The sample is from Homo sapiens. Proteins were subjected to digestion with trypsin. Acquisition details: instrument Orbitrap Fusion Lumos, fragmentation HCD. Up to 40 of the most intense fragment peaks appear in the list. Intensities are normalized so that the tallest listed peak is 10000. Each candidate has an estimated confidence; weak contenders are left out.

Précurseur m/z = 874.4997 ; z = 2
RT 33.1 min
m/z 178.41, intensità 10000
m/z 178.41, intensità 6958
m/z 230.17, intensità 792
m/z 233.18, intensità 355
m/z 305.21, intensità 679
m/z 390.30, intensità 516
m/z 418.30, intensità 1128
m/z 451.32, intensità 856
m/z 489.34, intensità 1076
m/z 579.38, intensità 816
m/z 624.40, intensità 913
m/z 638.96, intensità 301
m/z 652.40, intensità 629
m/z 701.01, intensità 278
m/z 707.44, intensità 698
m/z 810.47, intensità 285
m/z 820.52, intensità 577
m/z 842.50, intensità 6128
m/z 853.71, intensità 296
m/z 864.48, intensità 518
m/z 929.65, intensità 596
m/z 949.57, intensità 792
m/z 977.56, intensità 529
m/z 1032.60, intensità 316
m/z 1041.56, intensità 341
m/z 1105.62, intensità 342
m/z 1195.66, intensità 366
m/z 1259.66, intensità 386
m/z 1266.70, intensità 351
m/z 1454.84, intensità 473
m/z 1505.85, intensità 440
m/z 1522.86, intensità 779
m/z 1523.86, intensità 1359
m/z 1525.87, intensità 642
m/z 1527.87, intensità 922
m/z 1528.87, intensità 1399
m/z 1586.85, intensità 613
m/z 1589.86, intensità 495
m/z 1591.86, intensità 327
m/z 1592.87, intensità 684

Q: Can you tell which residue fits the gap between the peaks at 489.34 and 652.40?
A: The gap amounts to 163.06; the matching residue is tyrosine (Y) at residue mass 163.06.

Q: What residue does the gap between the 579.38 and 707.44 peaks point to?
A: The gap comes to 128.06. The residue that fits is glutamine (Q), residue mass 128.06.

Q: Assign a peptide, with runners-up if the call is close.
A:
#1 [+304.2071]-LAYM[+15.9949]ELQQK[+304.2071]	99%

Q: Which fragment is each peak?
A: 451.32 y1 | 579.38 y2 | 707.44 y3 | 820.52 y4 | 949.57 y5 | 1259.66 y7 | 418.30 b1 | 489.34 b2 | 652.40 b3 | 1041.56 b6 | 1032.60 y6-CH4SO | 1195.66 y7-CH4SO | 1266.70 y8-CH4SO | 864.48 b5-CH4SO | 977.56 b6-CH4SO | 1105.62 b7-CH4SO | 390.30 a1 | 624.40 a3 | 842.50 p-CH4SO²⁺ | 305.21 tag ion